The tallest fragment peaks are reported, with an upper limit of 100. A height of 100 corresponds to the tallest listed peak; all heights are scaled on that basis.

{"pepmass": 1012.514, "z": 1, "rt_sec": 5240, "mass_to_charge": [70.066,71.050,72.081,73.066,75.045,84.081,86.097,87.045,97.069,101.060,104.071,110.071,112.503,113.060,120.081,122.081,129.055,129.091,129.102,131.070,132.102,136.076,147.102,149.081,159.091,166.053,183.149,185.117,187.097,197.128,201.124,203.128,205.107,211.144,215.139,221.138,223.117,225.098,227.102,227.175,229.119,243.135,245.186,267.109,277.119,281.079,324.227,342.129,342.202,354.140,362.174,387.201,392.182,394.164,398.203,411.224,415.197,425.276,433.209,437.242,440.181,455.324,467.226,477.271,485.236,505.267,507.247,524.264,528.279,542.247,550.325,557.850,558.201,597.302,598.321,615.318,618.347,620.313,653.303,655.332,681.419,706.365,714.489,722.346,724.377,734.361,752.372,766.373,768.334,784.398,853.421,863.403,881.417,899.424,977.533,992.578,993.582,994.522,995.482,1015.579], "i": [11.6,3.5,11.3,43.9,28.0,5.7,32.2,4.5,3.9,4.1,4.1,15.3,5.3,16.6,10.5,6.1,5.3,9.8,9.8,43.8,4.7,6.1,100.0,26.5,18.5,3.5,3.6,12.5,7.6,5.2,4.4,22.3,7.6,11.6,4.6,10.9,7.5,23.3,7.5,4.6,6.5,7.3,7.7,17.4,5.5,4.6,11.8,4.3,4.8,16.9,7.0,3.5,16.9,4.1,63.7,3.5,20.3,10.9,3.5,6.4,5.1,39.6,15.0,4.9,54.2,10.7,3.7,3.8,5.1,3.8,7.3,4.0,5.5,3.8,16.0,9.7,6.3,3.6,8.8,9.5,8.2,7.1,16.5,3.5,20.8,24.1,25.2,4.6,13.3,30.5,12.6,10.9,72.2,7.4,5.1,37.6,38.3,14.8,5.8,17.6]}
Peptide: LDWLSHEL (0.99)
Formula: C47H69N11O14; Monoisotopic mass: 1011.5025 Da; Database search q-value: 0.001; Source protein: ADP-ribosylation factor 5 (ARF5, P84085); Neutral mass: 1011.507 Da; Stretches of unproven order: none
Explained peaks: 132.102: y1; 398.203: y3; 485.236: y4; 598.321: y5; 784.398: y6; 899.424: y7; 229.119: b2; 415.197: b3; 528.279: b4; 615.318: b5; 752.372: b6; 881.417: b7; 243.135: y2-18; 467.226: y4-18; 597.302: b5-18; 734.361: b6-18; 863.403: b7-18; 201.124: a2; 387.201: a3; 724.377: a6; 853.421: a7; 995.482: prec-17; 354.140: int. SHE; 524.264: int. WLSH; 86.097: L/I immonium; 110.071: H immonium; 159.091: W immonium

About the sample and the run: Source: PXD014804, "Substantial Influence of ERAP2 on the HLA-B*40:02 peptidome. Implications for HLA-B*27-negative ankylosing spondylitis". Biological source: Homo sapiens. Sample details: strain: HMy2.C1R transfected with HLA-B*40:02; material: B lymphoblastoid cells; extract: HLA class I-bound peptides (W6/32 immunoaffinity, acid elution). Keep in mind that nobody digested this sample with a protease before measuring it. Mass spectrometer Q Exactive, fragmentation HCD.